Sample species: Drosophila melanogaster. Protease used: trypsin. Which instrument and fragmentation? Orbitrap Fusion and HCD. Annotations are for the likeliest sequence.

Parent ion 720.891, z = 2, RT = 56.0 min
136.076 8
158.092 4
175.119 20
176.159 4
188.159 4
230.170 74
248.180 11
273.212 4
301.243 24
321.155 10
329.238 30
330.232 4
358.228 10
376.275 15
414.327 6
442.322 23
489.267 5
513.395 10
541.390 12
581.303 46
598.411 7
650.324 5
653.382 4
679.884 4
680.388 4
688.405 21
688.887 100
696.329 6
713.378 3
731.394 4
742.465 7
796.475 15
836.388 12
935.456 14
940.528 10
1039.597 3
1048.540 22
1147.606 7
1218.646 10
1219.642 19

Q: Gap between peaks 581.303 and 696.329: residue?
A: The distance between the peaks is 115.026, which fits the residue mass of aspartate (D), 115.027.

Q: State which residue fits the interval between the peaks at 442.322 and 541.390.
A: It works out to 99.068, which fits valine (V) (residue mass 99.068).

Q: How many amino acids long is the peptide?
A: 11 residues in total.

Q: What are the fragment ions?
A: y1 +R at 175.119 | y5 at 581.303 | y6 +D at 696.329 | b1 +(+229.16)-V at 329.238 | b2 +I at 442.322 | b3 +V at 541.390 | b4 +G at 598.411 | y1-NH3 at 158.092 | y2-NH3 at 321.155 | y8-CH4SO at 836.388 | y9-CH4SO at 935.456 | y10-CH4SO at 1048.540 | b6-CH4SO at 796.475 | b8-CH4SO at 940.528 | b9-CH4SO at 1039.597 | a1 at 301.243 | a2 at 414.327 | a3 at 513.395 | parent-CH4SO++ at 688.887 | immonium Y at 136.076 | whole tag at 230.170

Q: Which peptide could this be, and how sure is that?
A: (+229.16)-VIVGM(+15.99)DGSVYR (prob. 99%)